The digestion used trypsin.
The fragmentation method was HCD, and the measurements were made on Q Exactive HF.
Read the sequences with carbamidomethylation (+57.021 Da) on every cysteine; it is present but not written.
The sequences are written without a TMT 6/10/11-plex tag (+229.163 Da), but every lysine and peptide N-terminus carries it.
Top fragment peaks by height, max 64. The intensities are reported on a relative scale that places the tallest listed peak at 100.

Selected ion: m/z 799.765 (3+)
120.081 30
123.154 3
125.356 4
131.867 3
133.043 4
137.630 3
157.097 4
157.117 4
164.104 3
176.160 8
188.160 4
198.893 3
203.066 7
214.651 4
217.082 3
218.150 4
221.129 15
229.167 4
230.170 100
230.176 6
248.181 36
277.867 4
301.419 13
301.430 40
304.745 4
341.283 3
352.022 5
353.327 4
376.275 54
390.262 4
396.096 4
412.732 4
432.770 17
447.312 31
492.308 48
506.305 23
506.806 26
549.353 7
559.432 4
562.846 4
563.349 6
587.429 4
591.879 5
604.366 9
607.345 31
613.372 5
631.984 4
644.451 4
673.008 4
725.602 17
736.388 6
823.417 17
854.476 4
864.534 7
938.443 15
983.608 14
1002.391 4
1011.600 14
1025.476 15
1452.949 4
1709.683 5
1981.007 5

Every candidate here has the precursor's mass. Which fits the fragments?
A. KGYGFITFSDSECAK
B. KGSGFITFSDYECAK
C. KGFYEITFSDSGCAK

Answer A: KGYGFITFSDSECAK. Matched b and y ions stand at 15 for A, 6 for B and 5 for C.

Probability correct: 99%
Interpreted peaks: 230.17 whole tag | 376.28 y1 | 447.31 y2 | 607.35 y3 | 120.08 imm. F | 506.81 b5^2 M+1 | 506.31 b5^2 | 432.77 b4^2 | 823.42 y5 | 938.44 y6 | 1025.48 y7 | 983.61 a5 | 1011.60 b5 | 604.37 b7-H2O^2 | 864.53 b4 | 736.39 y4 | 563.35 b6^2 M+1 | 613.37 b7^2 | 133.04 imm. C(cam) | 562.85 b6^2 | 587.43 b1 | 559.43 a1 | 644.45 b2